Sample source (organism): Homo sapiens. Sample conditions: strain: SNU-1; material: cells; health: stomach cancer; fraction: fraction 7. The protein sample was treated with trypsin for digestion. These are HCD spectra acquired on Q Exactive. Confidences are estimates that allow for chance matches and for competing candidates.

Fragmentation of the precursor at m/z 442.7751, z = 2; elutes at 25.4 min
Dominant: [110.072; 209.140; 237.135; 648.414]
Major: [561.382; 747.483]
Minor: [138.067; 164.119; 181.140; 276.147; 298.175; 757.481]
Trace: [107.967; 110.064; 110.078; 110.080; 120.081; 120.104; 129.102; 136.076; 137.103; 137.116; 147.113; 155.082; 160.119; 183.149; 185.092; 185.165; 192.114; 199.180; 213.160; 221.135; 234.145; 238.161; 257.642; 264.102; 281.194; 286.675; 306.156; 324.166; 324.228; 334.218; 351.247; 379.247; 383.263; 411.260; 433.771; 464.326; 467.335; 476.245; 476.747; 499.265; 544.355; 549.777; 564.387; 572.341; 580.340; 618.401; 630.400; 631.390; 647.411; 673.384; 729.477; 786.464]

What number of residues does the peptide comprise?
Length: 8 residues.

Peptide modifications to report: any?
Yes, the peptide has a heavy SILAC label on R8.

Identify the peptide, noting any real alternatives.
* HVSPLIGR[Label:13C(6)] - 99%

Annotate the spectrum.
110.072 -> immonium H; 181.140 -> y1; 185.092 -> int. SP; 209.140 -> a2; 221.135 -> y2-NH3; 237.135 -> b2; 238.161 -> y2; 281.194 -> y5^2; 298.175 -> int. SPL; 306.156 -> b3-H2O; 324.166 -> b3; 324.228 -> int. PLI; 334.218 -> y3-NH3; 351.247 -> y3; 411.260 -> int. SPLI; 433.771 -> prec-H2O^2; 464.326 -> y4; 544.355 -> y5-NH3; 561.382 -> y5; 630.400 -> y6-H2O; 631.390 -> y6-NH3; 648.414 -> y6; 729.477 -> y7-H2O; 747.483 -> y7